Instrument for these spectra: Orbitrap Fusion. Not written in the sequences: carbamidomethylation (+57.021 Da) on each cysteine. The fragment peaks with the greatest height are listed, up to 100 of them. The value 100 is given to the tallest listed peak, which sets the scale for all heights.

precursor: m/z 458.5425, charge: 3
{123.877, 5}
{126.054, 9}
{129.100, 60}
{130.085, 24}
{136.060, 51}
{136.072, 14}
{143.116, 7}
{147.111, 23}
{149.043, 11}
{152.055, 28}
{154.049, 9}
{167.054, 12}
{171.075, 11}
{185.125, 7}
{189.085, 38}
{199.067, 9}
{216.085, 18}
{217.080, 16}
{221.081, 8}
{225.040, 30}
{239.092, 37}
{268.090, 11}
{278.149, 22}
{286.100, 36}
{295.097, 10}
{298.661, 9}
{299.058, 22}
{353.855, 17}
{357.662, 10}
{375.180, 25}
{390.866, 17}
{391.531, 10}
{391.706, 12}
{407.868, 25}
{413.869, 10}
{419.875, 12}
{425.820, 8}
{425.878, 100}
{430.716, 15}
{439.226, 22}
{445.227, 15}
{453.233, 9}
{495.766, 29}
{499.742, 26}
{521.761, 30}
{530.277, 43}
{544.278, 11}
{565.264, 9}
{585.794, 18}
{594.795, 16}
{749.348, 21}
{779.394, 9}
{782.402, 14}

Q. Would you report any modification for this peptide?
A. Yes (phosphorylation on S3).

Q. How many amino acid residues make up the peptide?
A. Number of residues: 11.

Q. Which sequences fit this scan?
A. SES(+79.97)LKGREEMK
Confidence in the match: very strong
Other contenders: nothing close

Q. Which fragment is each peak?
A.
147.11,y1+
278.15,y2+
749.35,y6+
375.18,y6++
439.23,y7++
495.77,y8++
217.08,b2+
129.10,y1-H2O+
130.09,y1-NH3+
430.72,y7-NH3++
530.28,y9-H3PO4++
594.80,y10-H3PO4++
199.07,b2-H2O+
286.10,b3-H3PO4+
499.74,b9-H3PO4++
565.26,b10-H3PO4++
189.09,a2+
425.88,p-H3PO4+++

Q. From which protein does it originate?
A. Rho guanine nucleotide exchange factor 11 (ARHGEF11, O15085), residues 612 to 622.

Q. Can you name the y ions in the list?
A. y1, y2, y6, y7 and y8.